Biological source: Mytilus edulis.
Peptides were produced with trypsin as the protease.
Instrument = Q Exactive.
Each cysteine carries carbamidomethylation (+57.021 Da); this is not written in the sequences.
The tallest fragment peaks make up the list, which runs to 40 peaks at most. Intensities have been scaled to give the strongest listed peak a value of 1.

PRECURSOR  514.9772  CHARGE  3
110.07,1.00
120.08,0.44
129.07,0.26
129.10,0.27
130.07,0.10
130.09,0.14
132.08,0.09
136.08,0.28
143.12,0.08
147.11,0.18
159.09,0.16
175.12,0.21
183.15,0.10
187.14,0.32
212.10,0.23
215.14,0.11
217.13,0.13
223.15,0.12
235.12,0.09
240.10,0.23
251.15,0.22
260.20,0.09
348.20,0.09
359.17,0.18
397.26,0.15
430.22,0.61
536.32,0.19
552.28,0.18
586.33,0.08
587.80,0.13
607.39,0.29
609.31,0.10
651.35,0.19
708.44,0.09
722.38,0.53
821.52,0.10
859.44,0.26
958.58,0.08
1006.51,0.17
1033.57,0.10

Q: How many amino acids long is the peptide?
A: Residues: 13.

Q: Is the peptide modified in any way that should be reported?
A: None.

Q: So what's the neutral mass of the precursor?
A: Computed: 1541.910 Da. Method: (m/z − 1.00728) × 3.

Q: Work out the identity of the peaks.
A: 110.07 is immonium H, 120.08 is immonium F, 129.10 is y1-H2O, 130.09 is y1-NH3, 147.11 is y1, 183.15 is a2, 260.20 is y2, 348.20 is internal-PIH, 359.17 is internal-PNF, 397.26 is y3, 607.39 is y5, 609.31 is internal-PNFLH, 708.44 is y6, 821.52 is y7, 958.58 is y8, 1033.57 is b9

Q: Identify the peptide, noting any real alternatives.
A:
1) IPNFLHLTPIHIK 99%
Likely interfering peptide: EQIAPFHADFTIR, charge 3, m/z 515.60; its peaks: 175.12 is y1, 536.32 is y4, 651.35 is y5, 722.38 is y6, 859.44 is y7, 1006.51 is y8